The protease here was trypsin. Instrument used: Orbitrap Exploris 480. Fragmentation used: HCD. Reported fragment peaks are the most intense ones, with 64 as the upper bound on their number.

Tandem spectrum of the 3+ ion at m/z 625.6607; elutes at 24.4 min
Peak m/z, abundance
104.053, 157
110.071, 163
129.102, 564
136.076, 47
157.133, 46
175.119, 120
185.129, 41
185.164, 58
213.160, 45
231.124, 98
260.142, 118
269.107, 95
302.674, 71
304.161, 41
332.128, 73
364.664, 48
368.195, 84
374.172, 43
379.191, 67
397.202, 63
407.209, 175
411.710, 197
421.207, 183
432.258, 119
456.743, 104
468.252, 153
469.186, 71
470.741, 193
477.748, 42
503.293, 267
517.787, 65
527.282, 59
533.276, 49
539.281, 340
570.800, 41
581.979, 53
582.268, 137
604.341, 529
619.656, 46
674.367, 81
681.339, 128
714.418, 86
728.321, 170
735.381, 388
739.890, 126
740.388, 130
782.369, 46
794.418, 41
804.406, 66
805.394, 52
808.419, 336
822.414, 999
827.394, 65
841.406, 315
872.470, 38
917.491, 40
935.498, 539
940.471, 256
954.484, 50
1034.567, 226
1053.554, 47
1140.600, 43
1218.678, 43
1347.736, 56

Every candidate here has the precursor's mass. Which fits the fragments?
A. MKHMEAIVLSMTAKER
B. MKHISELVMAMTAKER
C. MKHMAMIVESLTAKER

A = MKHMEAIVLSMTAKER. Number of matched b and y ions: 32 for A, 15 for B and 13 for C.

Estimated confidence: confident, 99%
Identified fragments:
104.053  M immonium
110.071  H immonium
157.133  int. AI-CO
175.119  y1
185.129  int. AI
185.164  int. IV-CO
213.160  int. IV
260.142  b2
269.107  int. HM
302.674  y5++
304.161  y2
332.128  int. MEA
364.664  b6++
368.195  y6++
379.191  b3-H2O
397.202  b3
411.710  y7++
421.207  b7++
432.258  y3
468.252  y8++
469.186  int. HMEA
470.741  b8++
503.293  y4
517.787  y9++
527.282  b9++
539.281  y14+++
570.800  b10++
581.979  y15+++
604.341  y5
619.656  parent-H2O+++
674.367  y12++
728.321  b6
735.381  y6
739.890  y13++
740.388  y13++ 13C
804.406  y7-H2O
805.394  y7-NH3
808.419  y14++
822.414  y7
841.406  b7
872.470  y15++
917.491  y8-H2O
935.498  y8
940.471  b8
1034.567  y9
1053.554  b9
1140.600  b10
1218.678  y11
1347.736  y12